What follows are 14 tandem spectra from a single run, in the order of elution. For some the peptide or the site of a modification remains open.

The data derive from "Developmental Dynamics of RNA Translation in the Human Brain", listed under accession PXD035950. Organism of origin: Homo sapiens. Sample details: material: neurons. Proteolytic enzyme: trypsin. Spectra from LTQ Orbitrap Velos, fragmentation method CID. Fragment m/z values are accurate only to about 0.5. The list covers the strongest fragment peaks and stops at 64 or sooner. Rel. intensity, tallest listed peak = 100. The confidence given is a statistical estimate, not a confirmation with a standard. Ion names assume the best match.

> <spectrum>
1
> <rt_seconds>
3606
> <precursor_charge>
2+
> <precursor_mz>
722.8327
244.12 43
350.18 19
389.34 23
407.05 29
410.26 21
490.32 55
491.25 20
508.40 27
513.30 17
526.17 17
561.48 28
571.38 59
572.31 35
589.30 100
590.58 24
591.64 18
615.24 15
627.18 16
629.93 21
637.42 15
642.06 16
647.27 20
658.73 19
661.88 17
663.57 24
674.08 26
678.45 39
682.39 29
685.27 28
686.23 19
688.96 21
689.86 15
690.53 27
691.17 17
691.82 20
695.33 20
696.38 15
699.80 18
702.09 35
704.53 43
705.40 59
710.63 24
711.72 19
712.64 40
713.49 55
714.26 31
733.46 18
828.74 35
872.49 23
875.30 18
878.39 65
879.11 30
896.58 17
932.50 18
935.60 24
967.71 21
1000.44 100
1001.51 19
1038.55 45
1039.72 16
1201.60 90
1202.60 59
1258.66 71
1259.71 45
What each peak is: [(244.12, "y3"), (350.18, "b3"), (389.34, "y4-H2O"), (407.05, "y4"), (513.30, "b4"), (678.45, "b12++"), (712.64, "y7"), (713.49, "prec-H2O++"), (733.46, "b6"), (875.30, "y8"), (932.50, "y9"), (1038.55, "b9"), (1039.72, "b9 M+1"), (1201.60, "b10"), (1202.60, "b10 M+1"), (1258.66, "b11"), (1259.71, "b11 M+1")]
Peptide: IHVYGYSM[+15.9949]AYGPA (prob. 0.99)
Formula: C67H93N15O19S
Organism: Homo sapiens
Order not shown by the fragments: I1-V3, S7-A9

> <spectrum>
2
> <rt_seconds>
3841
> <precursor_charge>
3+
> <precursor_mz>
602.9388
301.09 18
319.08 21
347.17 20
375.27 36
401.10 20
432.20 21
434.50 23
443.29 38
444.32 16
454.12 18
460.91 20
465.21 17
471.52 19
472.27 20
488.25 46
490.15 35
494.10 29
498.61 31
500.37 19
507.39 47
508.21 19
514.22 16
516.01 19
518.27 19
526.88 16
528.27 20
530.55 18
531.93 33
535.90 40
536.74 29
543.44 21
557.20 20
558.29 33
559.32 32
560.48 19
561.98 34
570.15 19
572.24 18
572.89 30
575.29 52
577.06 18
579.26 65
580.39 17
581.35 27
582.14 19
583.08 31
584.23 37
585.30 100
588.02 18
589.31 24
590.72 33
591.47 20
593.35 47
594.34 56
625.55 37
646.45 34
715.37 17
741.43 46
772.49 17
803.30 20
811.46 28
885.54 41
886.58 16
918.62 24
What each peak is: [(347.17, "y3-H2O or y6++"), (472.27, "b14++"), (490.15, "y11++"), (518.27, "y12++"), (575.29, "y14++"), (594.34, "y5"), (715.37, "b10"), (772.49, "b11")]
Peptide: PSSGSAGGGGGGGGGGGVNDAFK (prob. 0.75)

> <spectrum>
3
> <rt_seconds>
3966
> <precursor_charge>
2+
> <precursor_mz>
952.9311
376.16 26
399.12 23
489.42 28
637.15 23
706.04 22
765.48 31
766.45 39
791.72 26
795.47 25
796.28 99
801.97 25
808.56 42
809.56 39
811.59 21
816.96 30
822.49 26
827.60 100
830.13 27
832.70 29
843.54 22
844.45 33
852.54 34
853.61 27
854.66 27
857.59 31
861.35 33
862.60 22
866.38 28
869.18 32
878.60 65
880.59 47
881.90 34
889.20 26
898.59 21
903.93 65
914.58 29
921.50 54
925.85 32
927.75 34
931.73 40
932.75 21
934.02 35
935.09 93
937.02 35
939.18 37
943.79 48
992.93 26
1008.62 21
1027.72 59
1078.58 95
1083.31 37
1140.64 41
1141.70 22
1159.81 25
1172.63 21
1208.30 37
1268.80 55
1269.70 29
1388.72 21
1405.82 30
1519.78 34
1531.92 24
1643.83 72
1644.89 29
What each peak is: [(637.15, "y5"), (765.48, "y6"), (827.60, "b8"), (878.60, "y7"), (880.59, "b9-H2O"), (898.59, "b9"), (943.79, "prec-H2O++"), (1027.72, "b10"), (1078.58, "y9"), (1140.64, "b11"), (1141.70, "b11 M+1"), (1268.80, "b12"), (1269.70, "b12 M+1"), (1388.72, "y12-NH3"), (1405.82, "y12"), (1519.78, "y13"), (1643.83, "b15"), (1644.89, "b15 M+1")]
Peptide: SLGQNPTEAELQDM[+15.9949]INE (prob. 0.99)
Formula: C77H125N21O33S
Organism: Homo sapiens
Order not shown by the fragments: S1-Q4, P6-E8, D13-I15, N16-E17

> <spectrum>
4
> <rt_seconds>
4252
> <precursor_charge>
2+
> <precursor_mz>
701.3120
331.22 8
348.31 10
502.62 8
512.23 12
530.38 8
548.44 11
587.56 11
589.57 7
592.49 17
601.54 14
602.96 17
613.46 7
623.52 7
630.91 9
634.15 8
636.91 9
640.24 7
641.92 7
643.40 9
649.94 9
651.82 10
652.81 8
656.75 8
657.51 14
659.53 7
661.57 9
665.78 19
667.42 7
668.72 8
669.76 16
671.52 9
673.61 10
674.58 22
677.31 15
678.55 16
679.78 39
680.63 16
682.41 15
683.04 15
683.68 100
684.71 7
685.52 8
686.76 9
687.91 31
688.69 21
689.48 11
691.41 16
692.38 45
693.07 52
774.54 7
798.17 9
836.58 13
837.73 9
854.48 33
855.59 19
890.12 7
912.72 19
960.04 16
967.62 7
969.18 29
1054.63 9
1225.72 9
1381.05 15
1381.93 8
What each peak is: [(331.22, "y4-H2O or b3-NH3"), (348.31, "b3"), (530.38, "b5-H2O"), (548.44, "b5"), (592.49, "y6 or y11-H2O++"), (601.54, "y11++"), (613.46, "b11++"), (636.91, "y12++"), (641.92, "b12++"), (667.42, "a6"), (677.31, "b6-H2O"), (692.38, "prec-H2O++"), (854.48, "y8"), (855.59, "y8 M+1"), (967.62, "y9"), (1054.63, "y10"), (1225.72, "b11")]
Peptide: EAFSLFDKDGDGT (prob. 0.99)
Formula: C61H88N14O24
Organism: Homo sapiens
Order not shown by the fragments: F6-D11

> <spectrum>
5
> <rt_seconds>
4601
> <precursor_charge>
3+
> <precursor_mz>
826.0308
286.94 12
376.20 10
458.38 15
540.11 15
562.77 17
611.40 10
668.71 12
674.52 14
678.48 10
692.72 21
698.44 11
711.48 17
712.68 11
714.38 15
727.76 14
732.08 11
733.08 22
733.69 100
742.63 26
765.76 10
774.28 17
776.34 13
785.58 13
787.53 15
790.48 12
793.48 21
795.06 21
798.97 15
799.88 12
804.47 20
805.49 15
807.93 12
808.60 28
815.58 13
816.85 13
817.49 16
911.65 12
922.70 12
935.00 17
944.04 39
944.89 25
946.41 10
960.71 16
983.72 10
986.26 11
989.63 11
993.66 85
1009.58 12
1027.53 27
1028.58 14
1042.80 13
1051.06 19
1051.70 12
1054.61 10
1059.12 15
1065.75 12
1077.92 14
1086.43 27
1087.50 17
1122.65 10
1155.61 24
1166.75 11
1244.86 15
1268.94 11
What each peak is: [(376.20, "y4"), (698.44, "b7"), (765.76, "b14++"), (944.04, "b17++"), (946.41, "y9"), (993.66, "b18++"), (1027.53, "b10"), (1028.58, "b10 M+1"), (1051.06, "b19++"), (1086.43, "b20++")]
Peptide: SLGQNPTEAELQDM[+15.9949]INEVDADGN (prob. 0.60)

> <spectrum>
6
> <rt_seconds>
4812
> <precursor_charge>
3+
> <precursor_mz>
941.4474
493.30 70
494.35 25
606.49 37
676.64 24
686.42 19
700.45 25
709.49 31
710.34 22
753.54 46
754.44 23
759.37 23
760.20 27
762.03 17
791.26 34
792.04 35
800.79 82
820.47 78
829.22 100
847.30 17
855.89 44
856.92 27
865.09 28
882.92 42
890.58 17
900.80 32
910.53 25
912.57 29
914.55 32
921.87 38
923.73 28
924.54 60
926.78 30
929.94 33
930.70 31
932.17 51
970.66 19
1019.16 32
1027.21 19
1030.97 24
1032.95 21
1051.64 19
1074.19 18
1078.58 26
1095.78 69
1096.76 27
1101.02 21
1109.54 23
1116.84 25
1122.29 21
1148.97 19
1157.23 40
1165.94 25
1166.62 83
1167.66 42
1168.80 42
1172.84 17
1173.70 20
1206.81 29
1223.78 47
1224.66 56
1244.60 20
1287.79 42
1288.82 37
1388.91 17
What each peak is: [(493.30, "y4"), (494.35, "y4 M+1"), (606.49, "y5"), (676.64, "b7"), (753.54, "y6"), (754.44, "y6 M+1"), (800.79, "y14++"), (829.22, "y15++"), (900.80, "y7"), (910.53, "b9"), (912.57, "y17-H2O++"), (921.87, "y17++"), (1074.19, "y20++"), (1078.58, "b11-NH3"), (1095.78, "b11"), (1096.76, "b11 M+1"), (1165.94, "b23++"), (1166.62, "b12"), (1167.66, "b12 M+1"), (1172.84, "y10"), (1223.78, "b13"), (1287.79, "y11"), (1288.82, "y11 M+1"), (1388.91, "y12")]
Peptide: HTGPGILSM[+15.9949]ANAGPNTN[+0.9840]GSQFFIC[+71.0371]TAK (prob. 0.75) or HTGPGILSM[+15.9949]ANAGPNTNGSQ[+0.9840]FFIC[+71.0371]TAK (prob. 0.20)
Same sequence; the site is what is uncertain.
Organism: Homo sapiens

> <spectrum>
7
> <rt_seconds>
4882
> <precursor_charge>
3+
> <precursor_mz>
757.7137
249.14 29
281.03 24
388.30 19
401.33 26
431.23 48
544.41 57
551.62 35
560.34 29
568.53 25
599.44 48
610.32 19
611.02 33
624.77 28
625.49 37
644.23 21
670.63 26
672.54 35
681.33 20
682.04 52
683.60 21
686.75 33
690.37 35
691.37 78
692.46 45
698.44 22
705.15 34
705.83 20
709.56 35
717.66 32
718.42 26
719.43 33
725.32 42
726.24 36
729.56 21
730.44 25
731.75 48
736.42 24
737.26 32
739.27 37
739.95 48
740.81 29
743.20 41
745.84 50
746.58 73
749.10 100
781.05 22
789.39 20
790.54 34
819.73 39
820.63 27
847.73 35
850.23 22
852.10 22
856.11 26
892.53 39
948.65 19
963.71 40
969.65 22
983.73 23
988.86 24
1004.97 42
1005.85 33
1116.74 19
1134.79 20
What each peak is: no ion series assigned
Peptide: not identified

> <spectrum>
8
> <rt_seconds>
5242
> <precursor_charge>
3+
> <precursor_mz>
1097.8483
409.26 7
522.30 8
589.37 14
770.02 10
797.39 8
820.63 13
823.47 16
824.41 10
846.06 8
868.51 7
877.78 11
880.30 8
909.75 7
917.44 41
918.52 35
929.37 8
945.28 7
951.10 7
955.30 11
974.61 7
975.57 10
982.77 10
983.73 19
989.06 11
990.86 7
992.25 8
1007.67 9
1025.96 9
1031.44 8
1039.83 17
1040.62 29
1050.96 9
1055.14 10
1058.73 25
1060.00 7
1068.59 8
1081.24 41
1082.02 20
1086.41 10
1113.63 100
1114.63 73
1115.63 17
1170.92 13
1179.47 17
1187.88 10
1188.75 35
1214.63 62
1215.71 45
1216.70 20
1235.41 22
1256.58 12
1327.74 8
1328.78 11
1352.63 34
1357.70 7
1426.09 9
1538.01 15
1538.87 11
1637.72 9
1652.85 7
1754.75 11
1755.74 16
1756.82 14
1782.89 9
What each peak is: [(589.37, "b6"), (820.63, "y7 or b15++"), (823.47, "b8"), (824.41, "b8 M+1"), (877.78, "b25+++ or b16++"), (917.44, "y8"), (951.10, "y25+++"), (1039.83, "b19++"), (1060.00, "y19++"), (1081.24, "b20-H2O++"), (1113.63, "y10"), (1114.63, "y10 M+1"), (1179.47, "b22-H2O++ or b22-NH3++"), (1214.63, "y11"), (1215.71, "y11 M+1"), (1235.41, "y22++"), (1327.74, "y12"), (1352.63, "y24++"), (1426.09, "y25++"), (1538.01, "y14"), (1538.87, "y14 M+1"), (1652.85, "y15"), (1754.75, "b16")]
Peptide: AAADLM[+15.9949]AYC[+47.9847]EAHAKEDPLLTPVPASENPFR (prob. 0.40)

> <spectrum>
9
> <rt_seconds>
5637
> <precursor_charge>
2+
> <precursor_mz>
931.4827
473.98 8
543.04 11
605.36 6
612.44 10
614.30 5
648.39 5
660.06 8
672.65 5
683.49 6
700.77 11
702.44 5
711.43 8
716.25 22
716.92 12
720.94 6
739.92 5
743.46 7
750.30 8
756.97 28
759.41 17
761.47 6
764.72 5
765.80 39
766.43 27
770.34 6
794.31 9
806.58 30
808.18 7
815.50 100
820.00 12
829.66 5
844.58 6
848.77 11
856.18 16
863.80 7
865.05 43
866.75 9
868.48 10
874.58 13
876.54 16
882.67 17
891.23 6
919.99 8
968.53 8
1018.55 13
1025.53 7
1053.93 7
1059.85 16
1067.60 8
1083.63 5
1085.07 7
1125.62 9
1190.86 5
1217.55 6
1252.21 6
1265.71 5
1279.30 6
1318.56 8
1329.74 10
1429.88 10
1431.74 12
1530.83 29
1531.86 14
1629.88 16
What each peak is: [(648.39, "b6"), (660.06, "b13++"), (672.65, "y6"), (743.46, "b7-H2O"), (761.47, "b7"), (765.80, "b15++"), (815.50, "b16++"), (844.58, "y8"), (865.05, "b17++"), (876.54, "b8"), (968.53, "y10-H2O"), (1018.55, "b10"), (1083.63, "y11-H2O"), (1318.56, "b13"), (1431.74, "b14"), (1530.83, "b15"), (1531.86, "b15 M+1"), (1629.88, "b16")]
Peptide: TAFQEALDAAGDKLVVVD (prob. 0.99)
Formula: C82H132N20O29
Organism: Homo sapiens
Order not shown by the fragments: T1-A6, G11-D12

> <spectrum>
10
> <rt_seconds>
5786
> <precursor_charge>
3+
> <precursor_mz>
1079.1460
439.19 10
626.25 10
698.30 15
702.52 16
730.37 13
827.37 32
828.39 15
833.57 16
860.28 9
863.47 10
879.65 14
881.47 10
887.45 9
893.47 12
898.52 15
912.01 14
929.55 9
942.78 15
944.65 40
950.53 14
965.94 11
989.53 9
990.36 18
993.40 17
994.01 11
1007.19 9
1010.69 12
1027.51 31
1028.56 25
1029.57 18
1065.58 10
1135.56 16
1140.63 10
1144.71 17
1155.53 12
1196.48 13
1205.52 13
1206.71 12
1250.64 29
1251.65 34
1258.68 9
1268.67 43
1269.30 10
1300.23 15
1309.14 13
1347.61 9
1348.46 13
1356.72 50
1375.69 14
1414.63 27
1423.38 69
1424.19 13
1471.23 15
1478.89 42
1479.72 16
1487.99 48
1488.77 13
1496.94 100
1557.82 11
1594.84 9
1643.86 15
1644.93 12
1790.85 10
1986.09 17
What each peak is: [(698.30, "b7"), (827.37, "b8"), (828.39, "b8 M+1"), (879.65, "b16++"), (881.47, "b9-NH3"), (898.52, "b9"), (993.40, "b18++"), (1027.51, "b10"), (1028.56, "b10 M+1"), (1135.56, "y11"), (1140.63, "b11"), (1250.64, "y12"), (1251.65, "b12-NH3"), (1268.67, "b12"), (1478.89, "y14"), (1479.72, "y14 M+1"), (1643.86, "b15"), (1644.93, "b15 M+1"), (1986.09, "b18")]
Peptide: SLGQNPTEAELQDM[+15.9949]INEVDADGNGTIDFPE (prob. 0.90)
Formula: C134H207N35O56S
Organism: Homo sapiens
Order not shown by the fragments: S1-T7, D13-I15, E17-V18, A20-E30

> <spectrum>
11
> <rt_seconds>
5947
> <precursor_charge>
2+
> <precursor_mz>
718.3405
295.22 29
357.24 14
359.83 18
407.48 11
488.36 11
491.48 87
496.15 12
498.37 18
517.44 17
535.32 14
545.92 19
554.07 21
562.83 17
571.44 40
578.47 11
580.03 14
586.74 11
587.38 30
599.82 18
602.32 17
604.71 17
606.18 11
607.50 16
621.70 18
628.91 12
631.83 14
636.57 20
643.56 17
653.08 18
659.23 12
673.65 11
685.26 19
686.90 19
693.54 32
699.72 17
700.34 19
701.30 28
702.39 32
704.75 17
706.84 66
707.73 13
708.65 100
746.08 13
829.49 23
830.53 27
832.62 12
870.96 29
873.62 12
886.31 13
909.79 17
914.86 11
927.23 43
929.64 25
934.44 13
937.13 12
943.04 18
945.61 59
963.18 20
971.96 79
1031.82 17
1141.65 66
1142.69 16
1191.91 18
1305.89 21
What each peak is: [(295.22, "y2"), (491.48, "y4"), (602.32, "b5"), (604.71, "y5"), (700.34, "b6-NH3"), (945.61, "b8"), (1141.65, "b10"), (1142.69, "b10 M+1")]
Peptide: AWNTEDDLPVYL (prob. 0.70)

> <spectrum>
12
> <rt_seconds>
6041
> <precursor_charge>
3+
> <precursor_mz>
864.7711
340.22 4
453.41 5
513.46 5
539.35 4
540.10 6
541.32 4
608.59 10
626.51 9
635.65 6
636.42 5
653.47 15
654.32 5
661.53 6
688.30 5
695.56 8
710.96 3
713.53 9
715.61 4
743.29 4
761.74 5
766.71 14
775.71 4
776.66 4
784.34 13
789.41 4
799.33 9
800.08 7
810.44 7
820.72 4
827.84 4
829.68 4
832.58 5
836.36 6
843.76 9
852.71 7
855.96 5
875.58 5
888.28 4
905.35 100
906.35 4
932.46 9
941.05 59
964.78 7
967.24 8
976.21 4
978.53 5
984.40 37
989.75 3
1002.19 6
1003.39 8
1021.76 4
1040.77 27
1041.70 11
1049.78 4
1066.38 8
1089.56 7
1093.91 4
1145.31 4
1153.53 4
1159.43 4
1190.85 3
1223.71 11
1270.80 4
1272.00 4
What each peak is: [(513.46, "b5"), (608.59, "b6-H2O"), (626.51, "b6"), (661.53, "y5"), (695.56, "b7-H2O"), (713.53, "b7"), (766.71, "b8-H2O or b15++"), (784.34, "b8"), (799.33, "y14++"), (875.58, "y7"), (905.35, "y16++"), (984.40, "y18++"), (989.75, "y8"), (1002.19, "b20++"), (1040.77, "y19++"), (1223.71, "b23++"), (1270.80, "y11")]
Peptide: SIQALLSAPNPDDPLANDVAEQWK (prob. 0.90)
Formula: C114H178N30O39
Organism: Homo sapiens
Order not shown by the fragments: S1-L5, P9-N10, P11-D13, P14-A16, D18-V19, E21-W23

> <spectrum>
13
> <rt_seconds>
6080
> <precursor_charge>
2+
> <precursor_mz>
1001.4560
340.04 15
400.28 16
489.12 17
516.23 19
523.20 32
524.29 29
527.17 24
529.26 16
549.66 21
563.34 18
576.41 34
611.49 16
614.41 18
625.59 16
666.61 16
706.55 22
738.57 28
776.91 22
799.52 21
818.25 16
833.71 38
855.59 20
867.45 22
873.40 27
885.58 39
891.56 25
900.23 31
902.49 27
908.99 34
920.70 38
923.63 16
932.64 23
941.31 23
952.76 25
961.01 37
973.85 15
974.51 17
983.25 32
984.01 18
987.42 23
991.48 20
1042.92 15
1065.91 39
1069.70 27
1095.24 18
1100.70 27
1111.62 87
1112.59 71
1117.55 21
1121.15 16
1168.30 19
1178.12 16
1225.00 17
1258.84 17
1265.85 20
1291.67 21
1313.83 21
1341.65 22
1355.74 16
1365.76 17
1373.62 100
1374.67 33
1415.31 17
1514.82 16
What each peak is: [(516.23, "b6"), (611.49, "b7-H2O"), (625.59, "y5"), (738.57, "y6"), (867.45, "y7-H2O"), (873.40, "b9-H2O"), (885.58, "y7"), (891.56, "b9"), (1100.70, "b11-NH3"), (1111.62, "y9"), (1112.59, "y9 M+1"), (1117.55, "b11"), (1258.84, "y10"), (1355.74, "y11-H2O"), (1373.62, "y11"), (1374.67, "y11 M+1")]
Peptide: ADGNGTIDFPEFLTM[+15.9949]MAR (prob. 0.45) or ADGNGTIDFPEFLTMM[+15.9949]AR (prob. 0.45)
Same sequence; the site is what is uncertain.
Organism: Homo sapiens

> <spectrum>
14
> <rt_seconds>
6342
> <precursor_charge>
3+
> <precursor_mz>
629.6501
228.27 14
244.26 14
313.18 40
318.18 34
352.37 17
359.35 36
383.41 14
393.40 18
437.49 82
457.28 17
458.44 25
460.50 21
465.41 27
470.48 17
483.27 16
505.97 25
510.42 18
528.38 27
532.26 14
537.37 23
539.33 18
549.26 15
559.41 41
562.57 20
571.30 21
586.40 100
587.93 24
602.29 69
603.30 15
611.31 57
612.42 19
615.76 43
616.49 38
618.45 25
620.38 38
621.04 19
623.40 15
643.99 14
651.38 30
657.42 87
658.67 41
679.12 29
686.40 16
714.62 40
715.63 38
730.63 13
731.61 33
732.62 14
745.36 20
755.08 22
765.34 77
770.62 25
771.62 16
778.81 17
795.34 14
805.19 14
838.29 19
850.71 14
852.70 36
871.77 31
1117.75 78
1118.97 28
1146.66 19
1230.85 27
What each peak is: [(244.26, "y2"), (359.35, "y3"), (458.44, "y4"), (510.42, "b5-H2O"), (528.38, "b5"), (559.41, "y9++ or b9++"), (586.40, "y5"), (615.76, "b10++"), (651.38, "b11++"), (657.42, "y6"), (745.36, "y12++"), (765.34, "b13++"), (770.62, "y7 or b7"), (1117.75, "y9 or b9"), (1230.85, "b10")]
Peptide: ALVDELEW[+31.9898]EIAQVDPK (prob. 0.80)